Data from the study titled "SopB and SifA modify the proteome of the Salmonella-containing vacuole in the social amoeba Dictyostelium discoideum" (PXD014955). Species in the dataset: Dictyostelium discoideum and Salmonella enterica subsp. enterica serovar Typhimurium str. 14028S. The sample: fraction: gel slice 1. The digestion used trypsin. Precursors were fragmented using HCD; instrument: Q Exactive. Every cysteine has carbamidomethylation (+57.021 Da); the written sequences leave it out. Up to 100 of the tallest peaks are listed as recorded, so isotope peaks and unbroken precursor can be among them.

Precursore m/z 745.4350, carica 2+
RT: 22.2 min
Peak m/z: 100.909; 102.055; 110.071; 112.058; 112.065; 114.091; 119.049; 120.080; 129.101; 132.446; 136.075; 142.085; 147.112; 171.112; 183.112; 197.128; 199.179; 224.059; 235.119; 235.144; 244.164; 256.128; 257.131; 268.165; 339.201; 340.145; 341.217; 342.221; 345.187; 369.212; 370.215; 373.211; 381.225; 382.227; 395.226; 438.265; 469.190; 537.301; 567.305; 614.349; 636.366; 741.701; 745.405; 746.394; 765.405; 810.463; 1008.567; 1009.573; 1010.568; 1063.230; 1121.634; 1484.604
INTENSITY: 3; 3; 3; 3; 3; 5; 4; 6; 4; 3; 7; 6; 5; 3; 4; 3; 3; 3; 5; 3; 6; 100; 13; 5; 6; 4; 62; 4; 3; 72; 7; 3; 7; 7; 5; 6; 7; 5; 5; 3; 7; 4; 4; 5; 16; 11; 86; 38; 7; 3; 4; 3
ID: [Formyl]-LNIIPTPVAAVEPK - high, 90%
Mods: formylation on the N-terminus
Monoisotopic mass: 1488.8552 Da
Bonds covered: 9 of 13
Source protein: Poly [ADP-ribose] polymerase (DDB_G0289141, Q54HY5)
Observed mass: 1488.855 Da
Order taken from the database: P5-T6, P7-V8, A9-V11
Matched peaks:
y1	147.112
y2	244.164
y3	373.211
y6	614.349
y8	810.463
y10	1008.567
b1	142.085
b2	256.128
b3	369.212
y1-H2O	129.101
a1	114.091
a3	341.217
VA internal	171.112
PV internal	197.128
PVA internal	268.165
PVAA internal	339.201
PTPV internal	395.226
PTPVAA internal	537.301
imm(E)	102.055
b2 M+1	257.131
a3 M+1	342.221
b3 M+1	370.215
y10 M+1	1009.573
y10 M+2	1010.568